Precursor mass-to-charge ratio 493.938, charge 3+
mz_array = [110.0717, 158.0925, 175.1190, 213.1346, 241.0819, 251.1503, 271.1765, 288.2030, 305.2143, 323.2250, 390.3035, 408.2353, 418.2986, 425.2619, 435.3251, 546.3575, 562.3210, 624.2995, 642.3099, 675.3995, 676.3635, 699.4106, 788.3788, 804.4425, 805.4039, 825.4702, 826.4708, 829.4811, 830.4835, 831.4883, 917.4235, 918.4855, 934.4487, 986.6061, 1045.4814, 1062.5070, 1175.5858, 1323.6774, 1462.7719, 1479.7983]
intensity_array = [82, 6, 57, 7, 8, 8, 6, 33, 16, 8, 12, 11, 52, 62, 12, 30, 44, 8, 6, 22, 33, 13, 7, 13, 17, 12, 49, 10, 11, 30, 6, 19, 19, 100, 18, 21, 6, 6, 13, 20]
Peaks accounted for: 175.1190 [y1]; 288.2030 [y2]; 425.2619 [y3]; 213.1346 [y3++]; 562.3210 [y4]; 676.3635 [y5]; 805.4039 [y6]; 934.4487 [y7]; 1062.5070 [y8]; 418.2986 [b1]; 546.3575 [b2]; 675.3995 [b3]; 804.4425 [b4]; 918.4855 [b5]; 158.0925 [y1-NH3]; 271.1765 [y2-NH3]; 408.2353 [y3-NH3]; 788.3788 [y6-NH3]; 917.4235 [y7-NH3]; 1045.4814 [y8-NH3]; 1175.5858 [b7-NH3]; 390.3035 [a1]; 1479.7983 [prec]; 251.1503 [HL internal]; 110.0717 [imm(H)]; 305.2143 [intact tag]
Match: [+304.2071]-LQEENHHLR - 0.99
Chemical formula: C57[13C]7H103N19[15N]2O19 | Theoretical neutral mass: 1478.7915 Da | Explained intensity: 69% | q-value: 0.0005 | From protein: RUN and FYVE domain-containing protein 2 (RUFY2, A0A9F2NAF7) | Measured neutral mass: 1478.792 Da | Order not fixed by the main ion series: none

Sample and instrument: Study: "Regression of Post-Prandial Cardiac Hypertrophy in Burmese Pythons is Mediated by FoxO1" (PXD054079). The specimen is from Python bivittatus. Sample details: material: heart ventricle tissue; mixed: pooled feeding timepoints (TMT multiplex). Protease: trypsin. Mass spectrometer used: Q Exactive HF-X. The peak lists were processed by MaxQuant, which moves fragments of known charge to their 1+ m/z.